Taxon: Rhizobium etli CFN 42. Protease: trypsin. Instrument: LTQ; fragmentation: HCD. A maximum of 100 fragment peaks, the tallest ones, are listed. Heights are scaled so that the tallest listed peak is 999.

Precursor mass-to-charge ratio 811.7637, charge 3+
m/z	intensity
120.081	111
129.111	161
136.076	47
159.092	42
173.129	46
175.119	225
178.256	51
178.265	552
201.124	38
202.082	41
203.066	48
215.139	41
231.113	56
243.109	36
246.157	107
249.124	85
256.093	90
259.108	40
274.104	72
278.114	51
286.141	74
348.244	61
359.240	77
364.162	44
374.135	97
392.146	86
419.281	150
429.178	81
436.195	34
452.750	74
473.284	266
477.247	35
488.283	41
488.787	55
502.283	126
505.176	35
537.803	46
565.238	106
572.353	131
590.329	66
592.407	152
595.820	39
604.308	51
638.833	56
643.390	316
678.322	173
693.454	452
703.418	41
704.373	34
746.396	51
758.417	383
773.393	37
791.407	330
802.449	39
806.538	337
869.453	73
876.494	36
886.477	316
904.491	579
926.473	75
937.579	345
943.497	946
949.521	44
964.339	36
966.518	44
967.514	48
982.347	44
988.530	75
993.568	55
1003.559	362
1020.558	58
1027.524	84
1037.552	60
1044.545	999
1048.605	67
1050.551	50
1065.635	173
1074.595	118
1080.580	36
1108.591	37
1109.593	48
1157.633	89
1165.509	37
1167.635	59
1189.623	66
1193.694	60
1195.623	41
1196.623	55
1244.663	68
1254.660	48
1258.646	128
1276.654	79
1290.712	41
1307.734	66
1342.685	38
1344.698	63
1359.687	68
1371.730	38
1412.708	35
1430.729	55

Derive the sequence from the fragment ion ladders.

Precursor m/z 811.7637 at 3+ works out to 2432.269 Da neutral mass.

y ladder, starting at 19.018 for water plus a proton, read from the C-terminus:
y1 175.119: +156.101 = R
y2 246.157: +71.038 = A
y3 359.240: +113.083 = L/I
y4 473.284: +114.044 = N
y5 572.353: +99.069 = V
y6 643.390: +71.037 = A
y7 758.417: +115.027 = D
y8 886.477: +128.060 = Q
y9 943.497: +57.020 = G
y10 1044.545: +101.048 = T
y11 1157.633: +113.088 = L/I
y12 1244.663: +87.030 = S
y13 1359.687: +115.024 = D
y14 1430.729: +71.042 = A
MH+ - last y ion: 1002.55 = an unassigned stretch

Series: b; read from: N-terminus; start: a proton (1.007):
b2 202.082: +201.075 = a gap that could be N + S
b4 436.195: +234.113 = a gap that could be A + Y, or F + S, or H + P
b5 565.238: +129.043 = E
b6 678.322: +113.084 = L/I
b7 791.407: +113.085 = L/I
b8 904.491: +113.084 = L/I
b9 1003.559: +99.068 = V
b10 1074.595: +71.036 = A
b11 1189.623: +115.028 = D
b12 1276.654: +87.031 = S

Reading, N- to C-terminus: <gap 201.075><gap 234.113>ELLLVADSLTGQDAVNLAR (unresolved stretches are given as masses). Each L may be isoleucine.

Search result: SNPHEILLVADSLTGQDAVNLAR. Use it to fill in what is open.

Gap 201.075 -> SN (201.075)
Gap 234.113 -> PH (234.112)
The peptide's calculated mass is 2432.266 Da.

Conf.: 99%
Peak annotations: 173.129 is SL-CO internal, 175.119 is y1, 201.124 is SL internal, 202.082 is b2, 203.066 is DS internal, 215.139 is LT internal, 246.157 is y2, 256.093 is ADS-H2O internal, 274.104 is ADS internal, 286.141 is VAD internal, 359.240 is y3, 364.162 is PHE internal, 436.195 is b4, 452.750 is b8++, 473.284 is y4, 477.247 is PHEI internal, 502.283 is b9++, 537.803 is b10++, 565.238 is b5, 572.353 is y5, 590.329 is PHEIL internal, 638.833 is b12++, 643.390 is y6, 678.322 is b6, 703.418 is PHEILL internal, 758.417 is y7, 773.393 is b7-H2O, 791.407 is b7, 869.453 is y8-NH3, 876.494 is a8, 886.477 is y8, 904.491 is b8, 926.473 is y9-NH3, 943.497 is y9, 1003.559 is b9, 1027.524 is y10-NH3, 1044.545 is y10, 1074.595 is b10, 1157.633 is y11, 1189.623 is b11, 1244.663 is y12, 1258.646 is b12-H2O, 1276.654 is b12, 1359.687 is y13, 1371.730 is b13-H2O, 1412.708 is y14-H2O, 1430.729 is y14